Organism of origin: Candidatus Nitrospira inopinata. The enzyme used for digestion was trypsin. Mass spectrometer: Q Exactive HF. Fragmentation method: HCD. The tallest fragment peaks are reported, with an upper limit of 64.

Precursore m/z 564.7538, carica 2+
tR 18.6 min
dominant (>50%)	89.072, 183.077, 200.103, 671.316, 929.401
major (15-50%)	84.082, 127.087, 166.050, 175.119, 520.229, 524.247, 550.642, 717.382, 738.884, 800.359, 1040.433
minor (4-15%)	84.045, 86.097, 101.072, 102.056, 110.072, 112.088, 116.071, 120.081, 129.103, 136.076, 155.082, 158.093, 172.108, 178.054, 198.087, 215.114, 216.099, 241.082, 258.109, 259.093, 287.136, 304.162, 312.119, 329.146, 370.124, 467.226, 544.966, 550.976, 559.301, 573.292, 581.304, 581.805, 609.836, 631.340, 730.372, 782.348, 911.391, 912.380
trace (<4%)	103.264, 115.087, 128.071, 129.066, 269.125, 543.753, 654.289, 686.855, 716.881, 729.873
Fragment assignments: 175.119 is y(1) +R; 304.162 is y(2) +E; 467.226 is y(3) +Y; 524.247 is y(4) +G; 671.316 is y(5) +F; 800.359 is y(6) +E; 929.401 is y(7) +E; 200.103 is b(2) +AQ; 329.146 is b(3) +E; 158.093 is y(1)-NH3; 287.136 is y(2)-NH3; 654.289 is y(5)-NH3; 782.348 is y(6)-H2O; 911.391 is y(7)-H2O; 912.380 is y(7)-NH3; 1040.433 is y(8)-NH3; 520.229 is y(8)-H2O²⁺; 183.077 is b(2)-NH3; 312.119 is b(3)-NH3; 172.108 is a(2); 241.082 is internal-EE-H2O; 258.109 is internal-QE; 259.093 is internal-EE; 84.045 is Imm-E-H2O; 101.072 is Imm-Q; 102.056 is Imm-E; 112.088 is Imm-R-NH3; 120.081 is Imm-F; 136.076 is Imm-Y
Sequences that fit:
- AQEEFGYER (near certain, 99%)
Mods: none | Molecular formula: C49H69N13O18 | Calculated mass: 1127.4884 Da | Error: +4.2 ppm | Backbone bonds with an ion: 7 of 8 | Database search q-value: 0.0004 | Source protein: Uncharacterized protein (NITINOP_1581, A0A0S4KQ46) | Species: Candidatus Nitrospira | Observed mass: 1127.493 Da | Stretches of unproven order: A1-Q2